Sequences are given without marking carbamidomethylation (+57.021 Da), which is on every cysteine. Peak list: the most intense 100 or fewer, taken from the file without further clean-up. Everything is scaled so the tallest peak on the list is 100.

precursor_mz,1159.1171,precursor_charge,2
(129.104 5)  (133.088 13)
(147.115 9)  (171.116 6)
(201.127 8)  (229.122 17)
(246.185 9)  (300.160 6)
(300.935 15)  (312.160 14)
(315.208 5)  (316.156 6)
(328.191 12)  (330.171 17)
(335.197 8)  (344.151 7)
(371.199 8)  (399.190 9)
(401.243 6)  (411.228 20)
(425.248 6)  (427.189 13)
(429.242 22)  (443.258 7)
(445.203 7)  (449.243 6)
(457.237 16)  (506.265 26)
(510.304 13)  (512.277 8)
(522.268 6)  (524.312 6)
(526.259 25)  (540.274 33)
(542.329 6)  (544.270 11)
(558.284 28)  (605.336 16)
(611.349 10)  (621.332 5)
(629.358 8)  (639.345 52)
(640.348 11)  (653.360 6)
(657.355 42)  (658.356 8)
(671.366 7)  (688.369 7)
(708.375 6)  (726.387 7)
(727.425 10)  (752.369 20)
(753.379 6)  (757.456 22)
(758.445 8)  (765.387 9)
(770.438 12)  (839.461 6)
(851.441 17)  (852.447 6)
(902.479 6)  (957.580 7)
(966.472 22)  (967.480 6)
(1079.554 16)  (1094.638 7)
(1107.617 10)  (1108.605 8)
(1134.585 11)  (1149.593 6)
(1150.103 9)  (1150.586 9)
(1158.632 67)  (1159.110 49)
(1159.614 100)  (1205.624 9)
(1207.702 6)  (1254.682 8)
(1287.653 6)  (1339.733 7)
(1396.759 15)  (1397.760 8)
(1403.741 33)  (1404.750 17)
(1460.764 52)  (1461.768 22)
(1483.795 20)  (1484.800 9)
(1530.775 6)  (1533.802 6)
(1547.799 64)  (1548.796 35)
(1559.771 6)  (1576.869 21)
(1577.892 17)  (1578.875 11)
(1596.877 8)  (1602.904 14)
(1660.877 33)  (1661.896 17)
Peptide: LDVETVISGPNLLDVM[Oxidation]VGNSTK
Assignment confidence: 0.99
Mods: oxidation on M16
Chemical formula: C99H169N25O36S
Matched intensity: 64%
Bond coverage: 17 of 21
Taxon: Brochothrix thermosphacta
Residues the ladder does not order: L1-D2, P10-L12, S20-T21
Marked peaks:
precursor++ isotope 1159.61
y15+ 1547.80
y14+ 1460.76
b6-H2O+ 639.35
precursor++ 1159.11
b6+ 657.36
y15+ isotope 1548.80
y13+ 1403.74
y16+ 1660.88
b5-H2O+ 540.27
b5+ 558.28
y5+ 506.27
y9+ 966.47
a4+ 429.24
y14+ isotope 1461.77
y15-CH4SO+ 1483.80
y7+ 752.37
y8+ 851.44
b2+ 229.12
y13+ isotope 1404.75
int. VET 330.17
y6+ 605.34
b4+ 457.24
y10+ 1079.55
y14-CH4SO+ 1396.76
int. VET-H2O 312.16
b3+ 328.19
b7+ 770.44
b6-H2O+ isotope 640.35
y15-CH4SO+ isotope 1484.80
y1+ 147.12
a2+ 201.13
b6+ isotope 658.36
a6+ 629.36
y3+ 335.20
y14-CH4SO+ isotope 1397.76
y16-CH4SO+ 1596.88
y13-CH4SO+ 1339.73
int. ETVI 443.26
y7-CH4SO+ 688.37
int. DVET 445.20
int. DVE 344.15
y9+ isotope 967.48
y15-NH3+ 1530.78
b8-H2O+ 839.46
y7+ isotope 753.38
y4+ 449.24
int. TVIS 401.24
y8+ isotope 852.45
y1-H2O+ 129.10

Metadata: The protease here was trypsin. Run on Q Exactive HF-X, fragmented with HCD.